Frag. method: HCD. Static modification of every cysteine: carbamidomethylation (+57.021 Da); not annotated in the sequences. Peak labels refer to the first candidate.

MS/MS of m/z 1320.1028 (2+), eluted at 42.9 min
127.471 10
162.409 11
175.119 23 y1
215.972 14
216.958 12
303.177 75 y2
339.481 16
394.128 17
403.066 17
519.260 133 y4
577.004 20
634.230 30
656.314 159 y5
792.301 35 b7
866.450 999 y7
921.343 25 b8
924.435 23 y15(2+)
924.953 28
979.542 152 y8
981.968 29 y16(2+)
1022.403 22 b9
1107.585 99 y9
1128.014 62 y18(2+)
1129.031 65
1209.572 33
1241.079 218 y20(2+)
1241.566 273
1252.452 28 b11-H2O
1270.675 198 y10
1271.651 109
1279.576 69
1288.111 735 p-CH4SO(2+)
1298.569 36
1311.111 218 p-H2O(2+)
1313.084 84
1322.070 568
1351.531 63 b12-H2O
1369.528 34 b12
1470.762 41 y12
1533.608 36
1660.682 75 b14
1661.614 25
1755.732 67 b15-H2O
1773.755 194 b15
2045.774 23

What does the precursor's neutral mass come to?
The m/z less the proton mass (1.00728), all multiplied by 2, is 2638.191 Da.

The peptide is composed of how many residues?
It has 22 residues.

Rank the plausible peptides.
SAPEYEDETM(ox)TVYQIPIHSEQR (confidence 99%)

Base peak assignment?
m/z 866.450: y7, the last 7 residues (PIHSEQR), charge 1+.

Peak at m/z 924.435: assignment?
The peak at m/z 924.435 is assigned to y15(2+), which represents the last 15 residues (ETMTVYQIPIHSEQR), charge 2+.

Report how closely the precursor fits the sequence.
theoretical_mz=1320.1001; error=+2.0 ppm.